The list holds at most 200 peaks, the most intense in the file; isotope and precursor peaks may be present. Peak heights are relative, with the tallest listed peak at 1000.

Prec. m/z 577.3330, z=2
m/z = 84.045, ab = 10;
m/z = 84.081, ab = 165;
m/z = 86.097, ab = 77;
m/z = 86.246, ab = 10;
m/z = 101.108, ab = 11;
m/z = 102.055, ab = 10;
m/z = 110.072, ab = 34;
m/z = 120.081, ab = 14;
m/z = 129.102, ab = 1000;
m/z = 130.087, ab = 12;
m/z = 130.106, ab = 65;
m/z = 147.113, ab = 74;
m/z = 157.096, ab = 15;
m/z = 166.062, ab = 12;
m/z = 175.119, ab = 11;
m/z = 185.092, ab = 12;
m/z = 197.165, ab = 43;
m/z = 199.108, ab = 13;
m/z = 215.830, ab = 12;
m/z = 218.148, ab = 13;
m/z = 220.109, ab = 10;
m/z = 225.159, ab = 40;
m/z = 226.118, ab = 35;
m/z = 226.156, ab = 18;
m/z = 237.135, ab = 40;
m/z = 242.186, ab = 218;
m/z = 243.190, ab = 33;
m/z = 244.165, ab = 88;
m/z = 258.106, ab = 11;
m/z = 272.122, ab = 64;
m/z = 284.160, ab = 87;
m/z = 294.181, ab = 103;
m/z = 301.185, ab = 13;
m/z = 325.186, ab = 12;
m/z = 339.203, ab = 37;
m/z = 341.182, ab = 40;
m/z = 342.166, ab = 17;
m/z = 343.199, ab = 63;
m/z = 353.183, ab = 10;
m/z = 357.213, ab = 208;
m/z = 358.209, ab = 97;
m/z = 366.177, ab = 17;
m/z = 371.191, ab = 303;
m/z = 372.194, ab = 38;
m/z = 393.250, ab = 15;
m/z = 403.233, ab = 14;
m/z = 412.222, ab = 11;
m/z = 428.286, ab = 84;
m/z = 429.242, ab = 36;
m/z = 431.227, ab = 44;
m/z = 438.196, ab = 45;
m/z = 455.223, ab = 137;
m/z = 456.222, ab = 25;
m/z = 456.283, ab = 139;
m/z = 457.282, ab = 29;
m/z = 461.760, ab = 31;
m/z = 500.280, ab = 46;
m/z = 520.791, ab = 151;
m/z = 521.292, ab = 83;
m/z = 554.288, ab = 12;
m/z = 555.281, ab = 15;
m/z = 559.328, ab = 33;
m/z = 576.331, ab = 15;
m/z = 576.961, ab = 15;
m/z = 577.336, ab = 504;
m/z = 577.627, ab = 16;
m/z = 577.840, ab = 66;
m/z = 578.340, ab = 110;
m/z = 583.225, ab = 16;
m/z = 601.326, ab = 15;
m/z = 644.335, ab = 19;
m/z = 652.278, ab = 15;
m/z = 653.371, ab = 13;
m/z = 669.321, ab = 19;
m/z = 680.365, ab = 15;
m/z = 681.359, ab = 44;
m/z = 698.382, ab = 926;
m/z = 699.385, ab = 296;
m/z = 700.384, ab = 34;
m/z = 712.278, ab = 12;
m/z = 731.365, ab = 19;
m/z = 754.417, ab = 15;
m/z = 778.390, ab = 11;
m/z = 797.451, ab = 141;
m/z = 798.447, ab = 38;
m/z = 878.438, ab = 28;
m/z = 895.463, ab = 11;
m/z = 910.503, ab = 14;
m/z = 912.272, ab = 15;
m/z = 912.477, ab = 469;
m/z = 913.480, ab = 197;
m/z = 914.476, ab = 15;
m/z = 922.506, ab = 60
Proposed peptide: LKDVPTAANPK (0.99)
Molecular formula: C51H88N14O16; Calculated monoisotopic mass: 1152.6503 Da; Error: +1.0 ppm; Protein: glutamate dehydrogenase [NAD(P)(+)] (100123602, A0A7M7GH58); Residues: 43-53; Organism: Nasonia vitripennis
Peaks accounted for: y1 at 147.113, y2 at 244.165, y3 at 358.209, y4 at 429.242, y5 at 500.280, y6 at 601.326, y7 at 698.382, y8 at 797.451, y9 at 912.477, y10^2+ at 520.791, b2 at 242.186, b3 at 357.213, b4 at 456.283, b9 at 910.503, y1-H2O at 129.102, y1-NH3 at 130.087, y2-H2O at 226.156, y3-NH3 at 341.182, y4-NH3 at 412.222, y7-H2O at 680.365, y7-NH3 at 681.359, y9-NH3 at 895.463, b2-NH3 at 225.159, b3-H2O at 339.203, a4 at 428.286, PT internal at 199.108, KDV internal at 343.199, PTAAN internal at 455.223, immonium K-NH3 at 84.081, immonium L/I at 86.097, immonium K at 101.108, y1-H2O isotope at 130.106, b2 isotope at 243.190, b4 isotope at 457.282, y10^2+ isotope at 521.292, y7 isotope at 699.385, y7 2nd isotope at 700.384, y8 isotope at 798.447, y9 isotope at 913.480, y9 2nd isotope at 914.476
Likely co-fragmented peptide: VHEGC[+57.0215]VEPATHNALAK, 3+, precursor 578.29. Ions: y2 at 218.148, b2 at 237.135, b3 at 366.177, b5 at 583.225, y6 at 653.371, y7 at 754.417, y9 at 922.506

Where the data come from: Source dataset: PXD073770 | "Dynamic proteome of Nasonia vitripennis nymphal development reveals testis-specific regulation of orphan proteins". Origin (species): Nasonia vitripennis. Digestion was done with trypsin. The measurements were made on Q Exactive HF.